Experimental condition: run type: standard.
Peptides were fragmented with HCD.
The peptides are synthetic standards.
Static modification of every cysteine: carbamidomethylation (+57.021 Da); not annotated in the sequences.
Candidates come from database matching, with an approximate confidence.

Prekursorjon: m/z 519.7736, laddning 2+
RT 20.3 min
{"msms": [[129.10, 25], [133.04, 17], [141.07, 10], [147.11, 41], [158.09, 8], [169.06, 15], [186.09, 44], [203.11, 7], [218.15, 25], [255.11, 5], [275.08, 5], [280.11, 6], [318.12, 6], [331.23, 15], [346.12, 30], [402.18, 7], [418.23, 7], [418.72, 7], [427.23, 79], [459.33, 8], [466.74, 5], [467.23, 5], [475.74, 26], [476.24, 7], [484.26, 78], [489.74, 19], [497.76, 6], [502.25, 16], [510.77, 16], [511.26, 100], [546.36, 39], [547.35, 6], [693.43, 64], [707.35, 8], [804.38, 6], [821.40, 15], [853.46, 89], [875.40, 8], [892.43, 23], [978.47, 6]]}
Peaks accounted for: y(1)-H2O = 129.10, imm. C(cam) = 133.04, y(1) = 147.11, a(2) = 158.09, b(2)-NH3 = 169.06, b(2) = 186.09, y(2) = 218.15, int NC = 275.08, a(3) = 318.12, y(3) = 331.23, b(3) = 346.12, y(7)-H2O^2 = 418.23, y(7)-NH3^2 = 418.72, y(7)^2 = 427.23, y(4) = 459.33, y(8)-NH3^2 = 475.74, y(8)^2 = 484.26, precursor-NH3^2 = 511.26, y(5) = 546.36, y(6) = 693.43, b(7)-NH3 = 804.38, b(7) = 821.40, y(7) = 853.46, b(8)-NH3 = 875.40, b(8) = 892.43
Best hit: ANCFSKLAK
Confidence: 99%
Next best: -
Elemental formula: C45H75N13O13S
Calculated mass: 1037.5328 Da
Matched intensity: 86%
Bond coverage: 8 of 8
Order not fixed by the main ion series: none